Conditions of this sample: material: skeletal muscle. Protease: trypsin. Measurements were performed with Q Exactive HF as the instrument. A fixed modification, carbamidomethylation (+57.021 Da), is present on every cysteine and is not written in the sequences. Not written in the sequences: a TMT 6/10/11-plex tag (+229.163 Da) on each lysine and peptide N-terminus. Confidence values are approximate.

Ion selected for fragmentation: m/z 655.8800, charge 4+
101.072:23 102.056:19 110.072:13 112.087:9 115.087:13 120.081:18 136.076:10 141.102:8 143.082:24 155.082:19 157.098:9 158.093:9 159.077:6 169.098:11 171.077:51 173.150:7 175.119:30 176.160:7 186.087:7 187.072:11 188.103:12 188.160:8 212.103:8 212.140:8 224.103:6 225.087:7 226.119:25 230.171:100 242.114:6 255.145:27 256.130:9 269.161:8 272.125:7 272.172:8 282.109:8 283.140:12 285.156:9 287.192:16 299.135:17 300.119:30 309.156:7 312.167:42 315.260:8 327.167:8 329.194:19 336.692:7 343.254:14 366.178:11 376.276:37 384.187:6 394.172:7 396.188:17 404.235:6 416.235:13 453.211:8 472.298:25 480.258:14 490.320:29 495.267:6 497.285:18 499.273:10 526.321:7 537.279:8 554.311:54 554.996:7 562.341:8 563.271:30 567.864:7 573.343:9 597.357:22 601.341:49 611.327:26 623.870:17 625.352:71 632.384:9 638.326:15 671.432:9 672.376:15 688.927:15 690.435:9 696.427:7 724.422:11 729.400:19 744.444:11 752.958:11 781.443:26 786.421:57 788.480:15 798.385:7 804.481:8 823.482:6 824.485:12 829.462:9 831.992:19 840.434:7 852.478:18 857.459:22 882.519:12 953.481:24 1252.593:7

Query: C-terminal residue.
R, arginine.

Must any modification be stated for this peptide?
No, there is none to report.

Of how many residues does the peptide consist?
18 amino acid residues.

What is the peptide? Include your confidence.
LEEAGGATSAQIEMNKKR [high]

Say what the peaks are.
ion	m/z
imm Q	101.07
imm E	102.06
imm R-NH3	112.09
y1-NH3+	158.09
y1+	175.12
int. AGG	186.09
cleaved tag	230.17
a1+	315.26
b1+	343.25
b2+	472.30
y10+++	555.00
y5++	567.86
a3+	573.34
b3+	601.34
y6-NH3++	623.87
y6++	632.38
b4+	672.38
y7++	688.93
b5+	729.40
y8-NH3++	744.44
y8++	752.96
b6+	786.42
y9++	788.48
y10-NH3++	823.48
a7+	829.46
y10++	831.99
b7+	857.46
y11++	882.52

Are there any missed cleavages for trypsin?
Total missed: 2 (after K16 and K17).